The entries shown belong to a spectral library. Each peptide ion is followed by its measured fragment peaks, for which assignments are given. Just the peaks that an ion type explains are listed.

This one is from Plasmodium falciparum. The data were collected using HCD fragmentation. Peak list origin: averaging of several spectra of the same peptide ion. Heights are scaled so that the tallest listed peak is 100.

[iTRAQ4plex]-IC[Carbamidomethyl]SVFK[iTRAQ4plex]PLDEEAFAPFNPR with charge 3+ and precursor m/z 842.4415
```
145.109(45) <cleaved tag>
175.119(14) <y1>
258.193(10) <b1>
272.172(10) <y2>
359.171(14) <int PFN>
369.186(10) <y3-NH3>
418.225(10) <b2>
460.243(19) <y8²⁺>
487.246(24) <b3-H2O>
505.256(13) <b3>
512.299(100) <b6²⁺>
533.285(11) <y4>
576.330(8) <a4>
586.314(40) <b4-H2O>
604.324(21) <b4>
606.374(12) <int SVFK[iTRAQ4plex]>
613.308(11) <y5-NH3>
617.367(17) <b8²⁺>
630.336(87) <y5>
674.881(61) <b9²⁺>
701.374(39) <y6>
739.403(15) <b10²⁺>
751.393(13) <b5>
803.923(23) <b11²⁺>
839.442(26) <b12²⁺>
848.442(28) <y7>
919.479(34) <y8>
1048.519(9) <y9>
```
Confidence: 99%